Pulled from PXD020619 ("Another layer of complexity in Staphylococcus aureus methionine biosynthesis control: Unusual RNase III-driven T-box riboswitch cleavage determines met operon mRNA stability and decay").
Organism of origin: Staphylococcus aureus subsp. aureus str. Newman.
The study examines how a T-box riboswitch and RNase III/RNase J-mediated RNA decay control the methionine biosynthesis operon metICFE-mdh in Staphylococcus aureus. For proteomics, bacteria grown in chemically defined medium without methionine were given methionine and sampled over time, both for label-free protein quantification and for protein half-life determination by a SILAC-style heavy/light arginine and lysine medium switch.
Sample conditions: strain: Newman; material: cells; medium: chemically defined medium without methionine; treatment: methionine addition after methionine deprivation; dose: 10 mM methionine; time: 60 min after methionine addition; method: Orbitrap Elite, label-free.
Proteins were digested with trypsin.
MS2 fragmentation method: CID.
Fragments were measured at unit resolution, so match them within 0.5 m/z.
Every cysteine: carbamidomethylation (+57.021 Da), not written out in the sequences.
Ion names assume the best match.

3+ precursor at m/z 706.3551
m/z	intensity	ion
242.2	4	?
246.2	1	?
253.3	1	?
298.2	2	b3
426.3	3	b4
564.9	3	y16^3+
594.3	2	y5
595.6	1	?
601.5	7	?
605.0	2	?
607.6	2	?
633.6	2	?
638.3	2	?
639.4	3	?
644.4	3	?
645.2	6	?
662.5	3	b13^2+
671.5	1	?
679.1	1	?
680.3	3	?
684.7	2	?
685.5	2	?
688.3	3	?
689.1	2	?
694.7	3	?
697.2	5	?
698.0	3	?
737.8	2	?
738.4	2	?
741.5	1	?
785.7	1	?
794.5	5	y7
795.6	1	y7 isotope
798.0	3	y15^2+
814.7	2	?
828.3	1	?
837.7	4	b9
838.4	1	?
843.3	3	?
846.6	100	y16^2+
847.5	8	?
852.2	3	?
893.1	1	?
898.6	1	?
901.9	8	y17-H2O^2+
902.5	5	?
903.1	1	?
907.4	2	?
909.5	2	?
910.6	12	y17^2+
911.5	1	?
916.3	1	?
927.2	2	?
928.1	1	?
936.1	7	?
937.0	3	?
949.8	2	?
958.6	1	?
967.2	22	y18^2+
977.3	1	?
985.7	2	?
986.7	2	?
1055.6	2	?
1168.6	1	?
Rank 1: AIIQPGGSIKDQDSIDM(ox)ANK [99%]
Mods: oxidation on M17
Precursor error: -1.7 ppm
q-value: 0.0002
Protein match: Bifunctional purine biosynthesis protein PurH (purH, A6QFT1)
Species: Staphylococcus aureus
Measured neutral mass: 2116.043 Da
Residues whose order the peaks leave open: A1-I2, G6-I9, K10-D13, S14-I15, D16-K20